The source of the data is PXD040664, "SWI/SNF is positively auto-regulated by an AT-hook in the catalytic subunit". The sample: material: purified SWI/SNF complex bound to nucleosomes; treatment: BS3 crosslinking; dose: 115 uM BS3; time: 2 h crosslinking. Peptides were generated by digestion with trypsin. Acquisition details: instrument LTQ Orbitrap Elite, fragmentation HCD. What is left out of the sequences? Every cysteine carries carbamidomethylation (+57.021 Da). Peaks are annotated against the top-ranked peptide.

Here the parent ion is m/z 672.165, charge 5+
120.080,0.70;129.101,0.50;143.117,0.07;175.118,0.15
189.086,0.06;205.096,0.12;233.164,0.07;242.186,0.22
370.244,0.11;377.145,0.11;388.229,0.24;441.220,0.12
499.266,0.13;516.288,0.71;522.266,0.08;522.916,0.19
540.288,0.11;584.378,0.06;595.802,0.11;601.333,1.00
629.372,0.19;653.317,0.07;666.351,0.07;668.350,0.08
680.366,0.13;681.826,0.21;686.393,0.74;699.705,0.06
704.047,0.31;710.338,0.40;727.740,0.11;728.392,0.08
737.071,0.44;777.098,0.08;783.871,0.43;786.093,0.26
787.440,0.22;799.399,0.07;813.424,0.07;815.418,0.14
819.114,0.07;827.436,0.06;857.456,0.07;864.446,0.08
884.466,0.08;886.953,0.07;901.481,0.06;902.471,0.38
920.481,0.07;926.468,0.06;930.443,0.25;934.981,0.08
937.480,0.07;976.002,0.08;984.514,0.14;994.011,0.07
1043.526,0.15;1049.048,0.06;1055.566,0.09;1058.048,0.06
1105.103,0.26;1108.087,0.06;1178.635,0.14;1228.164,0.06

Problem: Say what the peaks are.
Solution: y1 175.12, y3 388.23, y4 516.29, y5 629.37, y6 686.39, y7 787.44, y8 902.47, b2 242.19, b3 370.24, b5 584.38, b17(3+) 680.37, b18(2+) 1055.57, b18(3+) 704.05, b19(2+) 1105.10, b19(3+) 737.07, b20(2+) 1178.64, b20(3+) 786.09, b21(2+) 1228.16, b21(3+) 819.11, b22(3+) 857.46, y4-17 499.27, y9-17 984.51, b4-18(2+) 233.16, imm. F 120.08

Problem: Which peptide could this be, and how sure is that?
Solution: LKQLTPNEIKELEHLHDAVFVN[Deamidated]TGLQNVR (90%) / LKQLTPNEIKELEHLHDAVFVNTGLQNVR at M+1 (10%)
The 1 Da shift has two readings: isotope or deamidation.

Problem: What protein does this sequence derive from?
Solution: SWI/SNF global transcription activator complex subunit SWP82 (SWP82, P43554), residues 458 to 486.

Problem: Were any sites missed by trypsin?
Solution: 2 altogether: after K2 and K10.